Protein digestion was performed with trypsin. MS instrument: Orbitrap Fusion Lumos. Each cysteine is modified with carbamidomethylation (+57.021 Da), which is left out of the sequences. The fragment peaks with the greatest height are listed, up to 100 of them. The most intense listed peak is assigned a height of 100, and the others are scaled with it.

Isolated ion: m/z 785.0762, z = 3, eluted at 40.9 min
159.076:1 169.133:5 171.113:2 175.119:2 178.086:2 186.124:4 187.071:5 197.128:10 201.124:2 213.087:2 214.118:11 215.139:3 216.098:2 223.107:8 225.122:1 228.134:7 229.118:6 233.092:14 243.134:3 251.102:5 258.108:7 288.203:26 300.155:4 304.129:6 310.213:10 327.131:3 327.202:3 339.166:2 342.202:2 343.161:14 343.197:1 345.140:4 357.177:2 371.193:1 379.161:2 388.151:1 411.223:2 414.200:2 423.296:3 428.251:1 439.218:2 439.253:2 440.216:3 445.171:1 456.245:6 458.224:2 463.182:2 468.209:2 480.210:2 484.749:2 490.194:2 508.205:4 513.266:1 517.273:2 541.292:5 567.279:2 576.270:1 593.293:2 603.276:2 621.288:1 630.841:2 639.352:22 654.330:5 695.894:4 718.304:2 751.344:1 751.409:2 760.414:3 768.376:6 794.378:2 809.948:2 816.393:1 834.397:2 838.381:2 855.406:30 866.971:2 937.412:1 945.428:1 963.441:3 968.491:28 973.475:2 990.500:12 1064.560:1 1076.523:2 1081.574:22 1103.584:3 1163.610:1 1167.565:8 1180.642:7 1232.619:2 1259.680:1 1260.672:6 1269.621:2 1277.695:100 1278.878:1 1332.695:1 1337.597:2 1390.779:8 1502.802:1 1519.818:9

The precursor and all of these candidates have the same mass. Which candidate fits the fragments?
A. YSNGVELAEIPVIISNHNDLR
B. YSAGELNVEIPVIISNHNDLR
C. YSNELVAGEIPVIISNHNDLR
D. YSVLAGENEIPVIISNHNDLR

B. Matched b and y ion counts: 21 for A, 26 for B, 21 for C and 21 for D.

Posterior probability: 0.99
What each peak is: 1277.695 -> y11+, 855.406 -> y7+, 968.491 -> y8+, 288.203 -> y2+, 639.352 -> y11++, 1081.574 -> y9+, 233.092 -> b2-H2O+, 343.161 -> int. NVE, 214.118 -> int. NV, 310.213 -> int. IPV, 197.128 -> int. PV, 1519.818 -> y13+, 1390.779 -> y12+, 223.107 -> a2+, 228.134 -> int. LN, 1180.642 -> y10+, 258.108 -> int. AGE, 456.245 -> int. ELNV, 1260.672 -> y11-NH3+, 304.129 -> b3-H2O+, 768.376 -> y6+, 229.118 -> int. VE, 251.102 -> b2+, 169.133 -> int. PV-CO, 541.292 -> y9++, 654.330 -> y5+, 187.071 -> int. GE, 345.140 -> int. SAGE, 186.124 -> int. NV-CO, 508.205 -> b5+, 695.894 -> y12++, 300.155 -> int. GEL, 215.139 -> int. EL-CO, 243.134 -> int. EL, 423.296 -> int. IPVI, 327.202 -> int. LNV, 760.414 -> y13++, 963.441 -> b9+, 1076.523 -> b10+, 517.273 -> y4+, 175.119 -> y1+, 490.194 -> b5-H2O+, 630.841 -> y11-NH3++, 480.210 -> a5+, 838.381 -> y7-NH3+, 216.098 -> int. SAG, 809.948 -> y14++, 751.409 -> y13-H2O++, 834.397 -> b8+, 379.161 -> b4+, 357.177 -> int. ELN, 201.124 -> int. IS, 484.749 -> y8++, 339.166 -> int. ELN-H2O, 603.276 -> b6-H2O+, 439.253 -> int. VEIP, 593.293 -> a6+, 866.971 -> y15++, 342.202 -> int. VEI, 718.304 -> b7-NH3+, 414.200 -> int. GELN, 945.428 -> b9-H2O+, 159.076 -> int. SA, 1259.680 -> y11-H2O+, 621.288 -> b6+, 1163.610 -> y10-NH3+, 225.122 -> int. EL-H2O, 1502.802 -> y13-NH3+, 371.193 -> int. AGEL, 428.251 -> int. IISN, 751.344 -> y6-NH3+, 816.393 -> b8-H2O+